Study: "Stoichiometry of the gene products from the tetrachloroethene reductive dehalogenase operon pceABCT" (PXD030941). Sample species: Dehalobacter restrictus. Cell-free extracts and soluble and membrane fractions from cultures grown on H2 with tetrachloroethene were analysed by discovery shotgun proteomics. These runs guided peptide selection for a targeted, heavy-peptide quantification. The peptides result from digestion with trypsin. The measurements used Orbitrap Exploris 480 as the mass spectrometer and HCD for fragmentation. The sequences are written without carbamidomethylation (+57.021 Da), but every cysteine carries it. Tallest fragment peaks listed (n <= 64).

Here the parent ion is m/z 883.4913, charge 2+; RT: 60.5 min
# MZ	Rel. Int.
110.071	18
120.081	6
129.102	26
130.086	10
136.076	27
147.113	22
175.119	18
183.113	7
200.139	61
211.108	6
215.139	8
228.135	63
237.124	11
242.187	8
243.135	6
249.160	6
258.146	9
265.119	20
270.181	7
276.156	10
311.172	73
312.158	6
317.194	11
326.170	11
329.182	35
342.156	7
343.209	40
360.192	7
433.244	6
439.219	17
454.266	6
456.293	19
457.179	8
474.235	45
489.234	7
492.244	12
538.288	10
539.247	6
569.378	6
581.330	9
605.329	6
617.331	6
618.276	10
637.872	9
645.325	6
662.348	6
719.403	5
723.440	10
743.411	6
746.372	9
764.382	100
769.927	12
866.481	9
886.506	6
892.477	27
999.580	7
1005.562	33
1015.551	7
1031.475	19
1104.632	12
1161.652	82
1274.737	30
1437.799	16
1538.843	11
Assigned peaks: 147.113 -> y1, 276.156 -> y2, 439.219 -> y3, 538.288 -> y4, 764.382 -> y6, 892.477 -> y7, 1005.562 -> y8, 1104.632 -> y9, 1161.652 -> y10, 581.330 -> y10^2+, 1274.737 -> y11, 637.872 -> y11^2+, 1437.799 -> y12, 719.403 -> y12^2+, 1538.843 -> y13, 769.927 -> y13^2+, 228.135 -> b2, 329.182 -> b3, 492.244 -> b4, 605.329 -> b5, 662.348 -> b6, 129.102 -> y1-18, 130.086 -> y1-17, 258.146 -> y2-18, 746.372 -> y6-18, 211.108 -> b2-17, 311.172 -> b3-18, 312.158 -> b3-17, 474.235 -> b4-18, 645.325 -> b6-17, 743.411 -> b7-18, 200.139 -> a2, 215.139 -> int. LT, 237.124 -> int. TY-28, 242.187 -> int. LK, 265.119 -> int. TY, 270.181 -> int. IGV, 326.170 -> int. PEV, 433.244 -> int. YIGV, 454.266 -> int. KPEV, 489.234 -> int. PEVY, 618.276 -> int. PEVYE, 136.076 -> imm. Y
Top hit: NLTYIGVLKPEVYEK 0.99
Mass error: +1.1 ppm
Cleavages seen: 12 of 14
From protein: Hypoxanthine phosphoribosyltransferase (hpt, A0A857DIX6)
Organism: Dehalobacter restrictus
Residues whose order the peaks leave open: N1-L2, P10-E11